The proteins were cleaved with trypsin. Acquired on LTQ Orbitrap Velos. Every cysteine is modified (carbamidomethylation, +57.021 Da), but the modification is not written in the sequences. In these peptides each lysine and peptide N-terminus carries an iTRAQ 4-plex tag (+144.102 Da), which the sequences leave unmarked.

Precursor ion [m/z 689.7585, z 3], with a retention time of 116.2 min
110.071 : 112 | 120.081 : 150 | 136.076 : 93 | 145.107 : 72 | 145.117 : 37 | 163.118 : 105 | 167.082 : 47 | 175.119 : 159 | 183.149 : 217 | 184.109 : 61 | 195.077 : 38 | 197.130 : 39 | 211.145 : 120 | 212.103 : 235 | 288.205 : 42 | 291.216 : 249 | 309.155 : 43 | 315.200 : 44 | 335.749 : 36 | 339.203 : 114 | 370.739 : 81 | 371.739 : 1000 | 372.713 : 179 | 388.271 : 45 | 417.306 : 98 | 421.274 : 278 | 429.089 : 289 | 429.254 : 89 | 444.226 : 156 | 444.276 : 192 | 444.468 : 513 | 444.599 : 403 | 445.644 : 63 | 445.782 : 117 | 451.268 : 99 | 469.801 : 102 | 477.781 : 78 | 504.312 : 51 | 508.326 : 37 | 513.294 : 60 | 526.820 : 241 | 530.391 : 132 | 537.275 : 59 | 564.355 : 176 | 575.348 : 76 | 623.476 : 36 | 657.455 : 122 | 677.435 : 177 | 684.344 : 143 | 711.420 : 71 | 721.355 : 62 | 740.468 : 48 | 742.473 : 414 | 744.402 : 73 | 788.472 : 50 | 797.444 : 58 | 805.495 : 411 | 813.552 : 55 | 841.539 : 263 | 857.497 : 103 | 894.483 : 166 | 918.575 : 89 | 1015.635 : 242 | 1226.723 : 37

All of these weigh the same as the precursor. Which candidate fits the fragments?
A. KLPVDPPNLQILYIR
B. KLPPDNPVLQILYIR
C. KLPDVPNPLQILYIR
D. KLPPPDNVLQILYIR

C (KLPDVPNPLQILYIR). The b and y ion matches total 14 for A, 10 for B, 19 for C and 10 for D.

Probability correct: 99%
Fragment annotation: 136.076 -> immonium Y; 175.119 -> y1; 183.149 -> int LP-CO; 184.109 -> int PN-CO; 197.130 -> int VP; 211.145 -> int LP; 212.103 -> int PN; 288.205 -> y2; 309.155 -> int PNP; 339.203 -> int PLQ; 371.739 -> b4++; 417.306 -> b1; 421.274 -> b5++; 451.268 -> y3; 469.801 -> b6++; 508.326 -> y8++; 513.294 -> y13+++; 526.820 -> b7++; 530.391 -> b2; 564.355 -> y4; 575.348 -> b8++; 677.435 -> y5; 742.473 -> b4; 788.472 -> y6-NH3; 805.495 -> y6; 841.539 -> b5; 918.575 -> y7; 1015.635 -> y8; 1226.723 -> y10
Probable co-eluting peptide: KPDDLPAFPLFSAFGR (3+), giving 537.275 -> y5; 684.344 -> y6; 857.497 -> b5; 894.483 -> y8